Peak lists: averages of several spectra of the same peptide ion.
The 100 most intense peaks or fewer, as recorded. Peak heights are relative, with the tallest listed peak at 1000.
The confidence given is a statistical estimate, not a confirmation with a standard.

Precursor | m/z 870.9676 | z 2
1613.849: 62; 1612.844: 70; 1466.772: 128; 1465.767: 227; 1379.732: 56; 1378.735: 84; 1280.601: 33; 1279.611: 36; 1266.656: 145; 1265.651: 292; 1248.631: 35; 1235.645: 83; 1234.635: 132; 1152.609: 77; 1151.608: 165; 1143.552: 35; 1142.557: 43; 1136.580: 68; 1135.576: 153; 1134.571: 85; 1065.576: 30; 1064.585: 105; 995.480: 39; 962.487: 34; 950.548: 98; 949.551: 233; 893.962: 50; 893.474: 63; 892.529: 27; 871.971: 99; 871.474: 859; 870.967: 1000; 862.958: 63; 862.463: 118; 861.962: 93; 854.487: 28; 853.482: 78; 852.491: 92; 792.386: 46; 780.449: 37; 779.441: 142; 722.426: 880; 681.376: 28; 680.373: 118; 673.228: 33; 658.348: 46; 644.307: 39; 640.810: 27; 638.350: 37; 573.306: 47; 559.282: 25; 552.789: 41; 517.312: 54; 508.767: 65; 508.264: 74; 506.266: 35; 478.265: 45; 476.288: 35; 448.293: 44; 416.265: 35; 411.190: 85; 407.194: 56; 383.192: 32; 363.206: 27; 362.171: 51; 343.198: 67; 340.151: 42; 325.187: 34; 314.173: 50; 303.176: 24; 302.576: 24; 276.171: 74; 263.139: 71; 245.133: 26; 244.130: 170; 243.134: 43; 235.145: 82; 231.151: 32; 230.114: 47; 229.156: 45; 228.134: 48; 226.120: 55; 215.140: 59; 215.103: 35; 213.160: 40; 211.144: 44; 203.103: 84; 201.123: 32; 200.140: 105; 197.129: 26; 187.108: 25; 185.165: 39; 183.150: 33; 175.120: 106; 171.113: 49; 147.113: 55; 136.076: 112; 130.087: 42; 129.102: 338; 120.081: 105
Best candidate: KFSINSDGIVYTLQR
Estimated confidence: 99%
Elemental formula: C78H125N21O24; Calculated mass: 1739.9206 Da; Explained intensity: 56%; Residues whose order the peaks leave open: none
Labelled peaks: [(175.120, "y1+"), (303.176, "y2+"), (416.265, "y3+"), (517.312, "y4+"), (680.373, "y5+"), (779.441, "y6+"), (892.529, "y7+"), (949.551, "y8+"), (1064.585, "y9+"), (1151.608, "y10+"), (1265.651, "y11+"), (1378.735, "y12+"), (1465.767, "y13+"), (1612.844, "y14+"), (276.171, "b2+"), (363.206, "b3+"), (476.288, "b4+"), (792.386, "b7+"), (962.487, "b9+"), (1134.571, "y10-NH3+"), (1248.631, "y11-NH3+"), (573.306, "b5-NH3+"), (448.293, "a4+"), (861.962, "prec-H2O++"), (862.463, "prec-NH3++"), (870.967, "prec++"), (325.187, "TLQ-H2O internal"), (343.198, "TLQ internal"), (506.266, "YTLQ internal"), (120.081, "immonium F"), (136.076, "immonium Y"), (681.376, "y5+ isotope"), (780.449, "y6+ isotope"), (862.958, "prec-NH3++ isotope"), (871.474, "prec++ isotope"), (871.971, "prec++ 2nd isotope"), (950.548, "y8+ isotope"), (1065.576, "y9+ isotope"), (1152.609, "y10+ isotope"), (1266.656, "y11+ isotope"), (1379.732, "y12+ isotope"), (1466.772, "y13+ isotope"), (1613.849, "y14+ isotope")]

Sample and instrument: In terms of species, the sample is from Escherichia coli. Ions fragmented via HCD.